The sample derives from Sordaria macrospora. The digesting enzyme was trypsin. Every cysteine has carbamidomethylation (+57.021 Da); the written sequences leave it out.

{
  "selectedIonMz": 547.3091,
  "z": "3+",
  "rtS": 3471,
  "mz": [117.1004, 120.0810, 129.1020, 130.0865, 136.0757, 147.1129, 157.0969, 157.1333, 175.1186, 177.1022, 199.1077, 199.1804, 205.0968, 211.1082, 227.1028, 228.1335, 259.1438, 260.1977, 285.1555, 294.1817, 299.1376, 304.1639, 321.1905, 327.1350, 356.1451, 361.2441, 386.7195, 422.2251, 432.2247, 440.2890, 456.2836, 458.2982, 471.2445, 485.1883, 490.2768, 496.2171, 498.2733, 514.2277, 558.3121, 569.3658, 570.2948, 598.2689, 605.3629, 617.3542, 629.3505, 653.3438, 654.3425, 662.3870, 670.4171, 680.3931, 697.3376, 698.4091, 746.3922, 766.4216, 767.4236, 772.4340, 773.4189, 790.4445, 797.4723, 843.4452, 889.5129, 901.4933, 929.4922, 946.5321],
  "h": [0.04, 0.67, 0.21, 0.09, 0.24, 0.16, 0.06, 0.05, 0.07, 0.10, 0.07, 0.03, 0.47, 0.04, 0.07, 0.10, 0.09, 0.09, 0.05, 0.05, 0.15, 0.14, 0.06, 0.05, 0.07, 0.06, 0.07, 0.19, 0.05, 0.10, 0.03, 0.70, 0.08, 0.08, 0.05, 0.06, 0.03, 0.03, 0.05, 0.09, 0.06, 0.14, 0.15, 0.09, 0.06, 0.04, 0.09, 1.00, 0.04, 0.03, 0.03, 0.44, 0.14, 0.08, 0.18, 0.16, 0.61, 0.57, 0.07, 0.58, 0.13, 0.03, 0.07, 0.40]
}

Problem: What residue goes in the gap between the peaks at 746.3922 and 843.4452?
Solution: The observed gap, 97.0530, agrees with the residue mass of proline (P), 97.0528.

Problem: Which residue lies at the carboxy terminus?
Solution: K, that is, lysine.

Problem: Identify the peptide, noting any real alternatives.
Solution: KVLDLEVPEEELVK (0.99)

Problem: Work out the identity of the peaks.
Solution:
y1 147.1129
y5 617.3542
y6 746.3922
y7 843.4452
y7^2 422.2251
b4 456.2836
b5 569.3658
b6 698.4091
b7 797.4723
y1-H2O 129.1020
y1-NH3 130.0865
b6-H2O 680.3931
a6 670.4171
Probable co-eluting peptide: YYLYFPAR, 2+, precursor 546.78. Ions: y1 175.1186, b2 327.1350, y4 490.2768, y5 653.3438, y6 766.4216, y7 929.4922